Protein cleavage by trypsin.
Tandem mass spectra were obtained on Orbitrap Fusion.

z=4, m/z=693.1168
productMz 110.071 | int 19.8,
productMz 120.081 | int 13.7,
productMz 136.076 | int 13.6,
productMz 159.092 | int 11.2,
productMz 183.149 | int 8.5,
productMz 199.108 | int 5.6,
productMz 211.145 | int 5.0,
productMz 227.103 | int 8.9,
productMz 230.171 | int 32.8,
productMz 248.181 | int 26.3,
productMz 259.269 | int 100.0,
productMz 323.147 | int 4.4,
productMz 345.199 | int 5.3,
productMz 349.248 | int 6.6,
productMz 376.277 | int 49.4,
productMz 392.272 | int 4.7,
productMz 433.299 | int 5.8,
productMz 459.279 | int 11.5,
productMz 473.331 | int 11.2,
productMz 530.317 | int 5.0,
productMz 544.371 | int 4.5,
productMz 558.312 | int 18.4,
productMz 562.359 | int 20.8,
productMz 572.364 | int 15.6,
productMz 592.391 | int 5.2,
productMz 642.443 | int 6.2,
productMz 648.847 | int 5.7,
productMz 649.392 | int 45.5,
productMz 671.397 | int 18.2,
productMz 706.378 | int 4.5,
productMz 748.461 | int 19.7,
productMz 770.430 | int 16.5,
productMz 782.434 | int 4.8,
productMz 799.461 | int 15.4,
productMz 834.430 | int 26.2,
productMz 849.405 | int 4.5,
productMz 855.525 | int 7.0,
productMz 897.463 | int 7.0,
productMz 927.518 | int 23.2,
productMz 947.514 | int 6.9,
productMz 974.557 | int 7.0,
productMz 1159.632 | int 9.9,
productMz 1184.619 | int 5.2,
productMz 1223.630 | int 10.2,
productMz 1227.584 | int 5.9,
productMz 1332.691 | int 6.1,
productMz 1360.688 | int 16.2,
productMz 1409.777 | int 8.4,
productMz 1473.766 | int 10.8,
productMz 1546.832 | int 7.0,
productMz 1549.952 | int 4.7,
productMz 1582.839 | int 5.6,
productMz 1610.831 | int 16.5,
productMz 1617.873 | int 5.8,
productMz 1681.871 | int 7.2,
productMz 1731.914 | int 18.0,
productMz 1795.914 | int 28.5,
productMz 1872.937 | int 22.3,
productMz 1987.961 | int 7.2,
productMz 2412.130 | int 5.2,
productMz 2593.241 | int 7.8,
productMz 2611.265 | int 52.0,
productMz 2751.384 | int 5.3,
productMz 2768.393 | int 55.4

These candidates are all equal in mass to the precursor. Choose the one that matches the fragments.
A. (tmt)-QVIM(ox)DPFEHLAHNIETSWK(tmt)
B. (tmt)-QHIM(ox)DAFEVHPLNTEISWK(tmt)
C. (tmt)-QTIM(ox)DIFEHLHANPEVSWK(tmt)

C, namely (tmt)-QTIM(ox)DIFEHLHANPEVSWK(tmt). Matching b and y ions: 3 for A, 3 for B and 19 for C.

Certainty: 0.99
Assigned peaks:
mz,ion
376.277,y1
562.359,y2
649.392,y3
748.461,y4
974.557,y6
1159.632,y8
648.847,y9²⁺
1409.777,y10
1546.832,y11
459.279,b2
572.364,b3
834.430,b5
947.514,b6
1223.630,b8
1360.688,b9
1473.766,b10
1610.831,b11
1681.871,b12
1795.914,b13
770.430,b5-CH4SO
1617.873,b12-CH4SO
1731.914,b13-CH4SO
544.371,a3
1332.691,a9
1582.839,a11
323.147,internal HAN
110.071,imm H
120.081,imm F
159.092,imm W
230.171,whole tag